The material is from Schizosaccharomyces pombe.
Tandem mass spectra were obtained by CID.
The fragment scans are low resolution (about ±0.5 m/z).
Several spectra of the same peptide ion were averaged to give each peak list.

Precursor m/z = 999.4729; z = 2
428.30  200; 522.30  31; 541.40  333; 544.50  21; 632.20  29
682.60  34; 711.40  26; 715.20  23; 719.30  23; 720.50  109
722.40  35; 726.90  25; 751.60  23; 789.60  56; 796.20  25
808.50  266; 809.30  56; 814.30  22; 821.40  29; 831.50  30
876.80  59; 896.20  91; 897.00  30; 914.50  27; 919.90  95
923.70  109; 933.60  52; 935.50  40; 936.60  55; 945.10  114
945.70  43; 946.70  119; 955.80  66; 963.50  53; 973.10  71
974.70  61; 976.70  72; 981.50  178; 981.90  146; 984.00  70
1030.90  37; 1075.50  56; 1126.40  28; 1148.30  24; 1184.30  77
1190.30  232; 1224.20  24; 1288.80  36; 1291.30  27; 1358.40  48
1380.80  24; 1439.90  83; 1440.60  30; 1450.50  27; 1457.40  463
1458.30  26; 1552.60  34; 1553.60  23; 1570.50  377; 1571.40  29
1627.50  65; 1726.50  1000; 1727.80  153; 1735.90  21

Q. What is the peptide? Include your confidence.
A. Q(-17.03)FDANPASC(+57.02)TDPAVLGVPR (prob. 99%)

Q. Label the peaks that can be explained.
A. y4 (428.30), y5 (541.40), y7 (711.40), y8 (808.50), y9 (923.70), y14 (1439.90), y14 2+ (720.50), b8 (814.30), b10 (1075.50), b11 (1190.30), b13 (1358.40), b14 (1457.40), b15 (1570.50), b16 (1627.50), b17 (1726.50), b8-H2O (796.20), b14-NH3 (1440.60), b15-H2O (1552.60), b14 isotope (1458.30), b15 isotope (1571.40)

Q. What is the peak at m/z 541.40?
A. m/z 541.40 is assigned as y5, that is, the last 5 residues (LGVPR), charge 1+.